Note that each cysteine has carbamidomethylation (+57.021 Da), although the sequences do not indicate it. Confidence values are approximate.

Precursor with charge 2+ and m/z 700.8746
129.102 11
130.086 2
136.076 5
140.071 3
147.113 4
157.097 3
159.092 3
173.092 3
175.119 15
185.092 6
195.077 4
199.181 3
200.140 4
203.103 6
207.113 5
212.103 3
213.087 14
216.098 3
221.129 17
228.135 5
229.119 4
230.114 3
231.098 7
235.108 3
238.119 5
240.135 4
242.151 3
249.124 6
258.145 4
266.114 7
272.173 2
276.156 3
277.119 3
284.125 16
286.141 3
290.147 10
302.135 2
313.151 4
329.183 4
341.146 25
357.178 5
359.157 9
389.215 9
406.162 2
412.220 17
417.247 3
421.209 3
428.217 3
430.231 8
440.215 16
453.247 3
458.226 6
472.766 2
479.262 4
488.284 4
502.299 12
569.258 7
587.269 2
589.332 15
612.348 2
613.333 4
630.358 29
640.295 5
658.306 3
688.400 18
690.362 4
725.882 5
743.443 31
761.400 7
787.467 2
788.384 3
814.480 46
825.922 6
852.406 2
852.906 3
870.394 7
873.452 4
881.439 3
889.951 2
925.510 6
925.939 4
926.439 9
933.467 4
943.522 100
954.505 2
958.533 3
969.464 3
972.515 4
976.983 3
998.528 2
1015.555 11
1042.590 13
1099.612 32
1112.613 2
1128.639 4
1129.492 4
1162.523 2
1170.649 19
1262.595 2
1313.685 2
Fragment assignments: y1 +R at 175.119 | y2 +D at 290.147 | y3 +V at 389.215 | y4 +L at 502.299 | y5 +Q at 630.358 | y6 +I at 743.443 | y7 +A at 814.480 | y8 +E at 943.522 | y9 +V at 1042.590 | y10 +G at 1099.612 | y11 +A at 1170.649 | b2 +ET at 231.098 | b3 +A at 302.135 | b4 +G at 359.157 | b5 +V at 458.226 | b6 +E at 587.269 | b7 +A at 658.306 | y5-H2O at 612.348 | y5-NH3 at 613.333 | y8-H2O at 925.510 | b2-H2O at 213.087 | b3-H2O at 284.125 | b4-H2O at 341.146 | b5-H2O at 440.215 | b6-H2O at 569.258 | b7-H2O at 640.295 | b9-H2O at 881.439 | a2 at 203.103 | a5 at 430.231 | int(GV-CO) at 129.102 | int(GV) at 157.097 | int(TA) at 173.092 | int(TAG-H2O) at 212.103 | int(AGV) at 228.135 | int(VE) at 229.119 | int(TAG) at 230.114 | int(IQ) at 242.151 | int(GVE) at 286.141 | int(TAGV) at 329.183 | int(AGVE) at 357.178
Possible identities:
#1 ETAGVEAIQLVDR, probability 99%
Chemical formula: C59H101N17O22
Monoisotopic mass: 1399.7307 Da
Error: +2.8 ppm
Share of listed intensity explained: 64%
Bond coverage: 11 of 12
Neutral mass: 1399.735 Da
Residues the ladder does not order: E1-T2
Probable co-eluting peptide: EKYPNLQVIGGNVVTAAQAK, charge 3, m/z 700.72; its peaks: y1 at 147.113 | b2 at 258.145 | y4 at 417.247 | b3 at 421.209 | y5 at 488.284 | y6 at 589.332 | y7 at 688.400 | y8 at 787.467 | b7 at 873.452 | y10 at 958.533 | b8 at 972.515 | y11 at 1015.555 | y12 at 1128.639 | b12 at 1313.685

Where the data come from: The sample is from Cricetulus griseus. Recorded for this sample: strain: CHO-K1GS (non-antibody producing); material: cell pellet; medium: CD FortiCHO with 4 mM L-glutamine; treatment: cycloheximide before harvest; dose: 100 µg/ml for 5 min; time: 96 h (exponential phase). Enzyme used for proteolysis: trypsin. The mass spectrometer used was Orbitrap Eclipse, with HCD as the fragmentation method.